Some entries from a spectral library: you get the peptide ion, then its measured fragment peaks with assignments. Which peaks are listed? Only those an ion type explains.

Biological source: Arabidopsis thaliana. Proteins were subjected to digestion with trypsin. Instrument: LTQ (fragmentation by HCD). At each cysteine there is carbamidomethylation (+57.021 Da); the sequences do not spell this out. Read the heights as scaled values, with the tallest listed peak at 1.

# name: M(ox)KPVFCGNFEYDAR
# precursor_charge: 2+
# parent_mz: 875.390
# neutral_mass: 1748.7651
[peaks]
- m_z 120.0807 intensity 0.090 id Imm-F
- m_z 136.0753 intensity 0.525 id Imm-Y
- m_z 175.1211 intensity 0.121 id y1
- m_z 212.1387 intensity 0.814 id b2-64
- m_z 246.1552 intensity 0.801 id y2
- m_z 258.1231 intensity 0.083 id b2-18
- m_z 259.1105 intensity 0.094 id b2-17
- m_z 276.1364 intensity 0.584 id b2
- m_z 344.1964 intensity 0.150 id internal PVF
- m_z 361.1814 intensity 0.062 id y3
- m_z 472.2567 intensity 0.067 id b4
- m_z 524.2449 intensity 0.110 id y4
- m_z 653.2885 intensity 0.064 id y5
- m_z 737.8231 intensity 0.474 id y12^2+
- m_z 800.3504 intensity 0.049 id y6
- m_z 843.3865 intensity 0.162 id p-64^2+
- m_z 914.4036 intensity 0.065 id y7
- m_z 971.4164 intensity 0.195 id y8
- m_z 1131.4495 intensity 0.280 id y9
- m_z 1278.5182 intensity 0.344 id y10
- m_z 1474.6405 intensity 1.000 id y12
Confidence: secure, 99%

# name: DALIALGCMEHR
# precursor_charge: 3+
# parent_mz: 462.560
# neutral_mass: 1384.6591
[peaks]
- m_z 102.0549 intensity 0.271 id Imm-E
- m_z 104.0532 intensity 0.121 id Imm-M
- m_z 110.0713 intensity 0.309 id Imm-H
- m_z 133.0427 intensity 0.110 id Imm-C(cam)
- m_z 158.0914 intensity 0.087 id y1-17
- m_z 159.0763 intensity 0.795 id a2
- m_z 175.1186 intensity 0.847 id y1
- m_z 187.0708 intensity 1.000 id b2
- m_z 300.1542 intensity 0.298 id b3
- m_z 312.1781 intensity 0.123 id y2
- m_z 366.6473 intensity 0.109 id y5^2+
- m_z 395.1584 intensity 0.305 id y6^2+
- m_z 441.2173 intensity 0.104 id y3
- m_z 451.7006 intensity 0.289 id y7^2+
- m_z 487.2198 intensity 0.299 id y8^2+
- m_z 543.7580 intensity 0.097 id y9^2+
- m_z 572.2599 intensity 0.159 id y4
- m_z 732.2843 intensity 0.123 id y5
- m_z 789.3105 intensity 0.672 id y6
- m_z 902.3959 intensity 0.182 id y7
- m_z 973.4321 intensity 0.195 id y8
Confidence: secure, 99%

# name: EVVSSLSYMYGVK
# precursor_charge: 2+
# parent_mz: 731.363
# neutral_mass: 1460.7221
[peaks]
- m_z 129.1022 intensity 0.541 id y1-18
- m_z 130.0861 intensity 0.299 id y1-17
- m_z 136.0755 intensity 0.676 id Imm-Y
- m_z 147.1126 intensity 0.733 id y1
- m_z 201.1229 intensity 1.000 id a2
- m_z 211.1077 intensity 0.173 id b2-18
- m_z 229.1174 intensity 0.717 id b2
- m_z 300.1914 intensity 0.194 id a3
- m_z 303.2029 intensity 0.136 id y3
- m_z 310.1757 intensity 0.174 id b3-18
- m_z 466.2728 intensity 0.151 id y4
- m_z 597.3090 intensity 0.142 id y5
- m_z 615.3270 intensity 0.310 id b6
- m_z 760.3779 intensity 0.170 id y6
- m_z 847.4009 intensity 0.291 id y7
- m_z 1047.5077 intensity 0.153 id y9
- m_z 1134.5490 intensity 0.288 id y10
- m_z 1233.6221 intensity 0.157 id y11
Confidence: probable, 90%

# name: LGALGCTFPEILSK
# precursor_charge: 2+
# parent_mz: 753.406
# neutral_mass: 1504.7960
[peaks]
- m_z 102.0553 intensity 0.041 id Imm-E
- m_z 120.0810 intensity 0.446 id Imm-F
- m_z 129.1023 intensity 0.116 id y1-18
- m_z 130.0865 intensity 0.054 id y1-17
- m_z 133.0429 intensity 0.054 id Imm-C(cam)
- m_z 143.1180 intensity 0.128 id a2
- m_z 147.1127 intensity 0.121 id y1
- m_z 157.1335 intensity 0.121 id internal AL-28
- m_z 171.1127 intensity 0.596 id b2
- m_z 173.1284 intensity 0.058 id internal LS-28
- m_z 185.1286 intensity 0.069 id internal AL
- m_z 199.1077 intensity 0.080 id internal PE-28
- m_z 199.1800 intensity 0.039 id internal IL-28
- m_z 201.1231 intensity 0.066 id internal LS
- m_z 214.1543 intensity 0.033 id a3
- m_z 216.1339 intensity 0.047 id y2-18
- m_z 218.0593 intensity 0.030 id internal GC
- m_z 227.1018 intensity 0.079 id internal PE
- m_z 227.1754 intensity 0.035 id internal IL
- m_z 234.1447 intensity 0.224 id y2
- m_z 242.1496 intensity 1.000 id b3
- m_z 249.1231 intensity 0.034 id internal TF
- m_z 299.1714 intensity 0.148 id internal GALG
- m_z 327.2389 intensity 0.237 id a4
- m_z 331.1427 intensity 0.051 id internal LGC
- m_z 340.1877 intensity 0.114 id internal PEI
- m_z 347.2284 intensity 0.190 id y3
- m_z 355.2338 intensity 0.056 id b4
- m_z 384.2609 intensity 0.076 id a5
- m_z 412.2566 intensity 0.042 id b5
- m_z 453.2734 intensity 0.066 id internal PEIL
- m_z 460.3127 intensity 0.100 id y4
- m_z 547.7843 intensity 0.035 id y9^2+
- m_z 686.4081 intensity 0.448 id y6
- m_z 833.4744 intensity 0.156 id y7
- m_z 934.5237 intensity 0.189 id y8
- m_z 1094.5524 intensity 0.126 id y9
- m_z 1151.5751 intensity 0.426 id y10
- m_z 1264.6534 intensity 0.047 id y11
Confidence: secure, 99%

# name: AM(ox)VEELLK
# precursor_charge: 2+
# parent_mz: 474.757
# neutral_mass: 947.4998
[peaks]
- m_z 129.1019 intensity 0.759 id y1-18
- m_z 130.0858 intensity 0.499 id y1-17
- m_z 147.1123 intensity 1.000 id y1
- m_z 155.0807 intensity 0.256 id b2-64
- m_z 219.0793 intensity 0.608 id b2
- m_z 260.1960 intensity 0.518 id y2
- m_z 318.1474 intensity 0.073 id b3
- m_z 373.2785 intensity 0.140 id y3
- m_z 407.2379 intensity 0.302 id y7-64^2+
- m_z 439.2370 intensity 0.094 id y7^2+
- m_z 442.7560 intensity 0.538 id p-64^2+
- m_z 502.3234 intensity 0.153 id y4
- m_z 625.3207 intensity 0.154 id b6-64
- m_z 631.3666 intensity 0.397 id y5
- m_z 730.4319 intensity 0.969 id y6
- m_z 738.3971 intensity 0.097 id b7-64
Confidence: secure, 99%